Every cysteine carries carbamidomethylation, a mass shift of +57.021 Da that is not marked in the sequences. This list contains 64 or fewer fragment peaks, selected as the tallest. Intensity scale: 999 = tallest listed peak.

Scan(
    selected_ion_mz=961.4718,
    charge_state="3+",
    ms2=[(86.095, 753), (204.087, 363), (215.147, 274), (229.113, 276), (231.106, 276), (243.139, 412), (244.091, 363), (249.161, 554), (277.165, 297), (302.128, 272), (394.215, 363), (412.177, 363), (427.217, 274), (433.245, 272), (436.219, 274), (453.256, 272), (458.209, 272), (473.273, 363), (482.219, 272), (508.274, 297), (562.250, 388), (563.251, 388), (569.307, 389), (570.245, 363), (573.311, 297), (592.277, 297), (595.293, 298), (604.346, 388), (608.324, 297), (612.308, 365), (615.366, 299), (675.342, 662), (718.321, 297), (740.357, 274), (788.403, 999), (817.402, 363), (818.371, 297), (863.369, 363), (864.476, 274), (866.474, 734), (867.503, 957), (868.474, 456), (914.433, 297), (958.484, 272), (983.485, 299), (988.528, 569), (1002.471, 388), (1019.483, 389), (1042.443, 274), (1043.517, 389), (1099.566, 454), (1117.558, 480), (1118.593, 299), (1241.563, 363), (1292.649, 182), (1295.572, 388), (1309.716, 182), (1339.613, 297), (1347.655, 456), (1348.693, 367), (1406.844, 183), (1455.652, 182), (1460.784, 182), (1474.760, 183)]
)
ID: YLDDLNEGVYIQQTLETVLLNEDGK (90%)
Molecular formula: C127H200N30O46
Calculated mass: 2881.4233 Da
Mass error: -10.3 ppm
Backbone bonds with an ion: 7 of 24
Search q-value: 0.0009
Source protein: WASH complex subunit 5 (WASHC5, Q12768)
Measured neutral mass: 2881.394 Da
Residues the ladder does not order: Y1-E7, G8-V9, Y10-L15, T17-V18, N21-K25
Fragment assignments: 562.250 y5, 675.342 y6, 788.403 y7, 988.528 y9, 1117.558 y10, 863.369 b7, 1019.483 b9, 1099.566 y10-H2O, 249.161 a2, 433.245 GVYI internal, 86.095 immonium L/I

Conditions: The sample analysed here came from Homo sapiens. Deep one-shot shotgun proteome profiling of an adult human dermal fibroblast cell line using a two-meter monolithic silica C18 capillary column without prefractionation. Triplicate measurements were merged to build a customised protein database for a project on iPS cells. Proteolytic enzyme: trypsin. Spectra from TripleTOF 5600.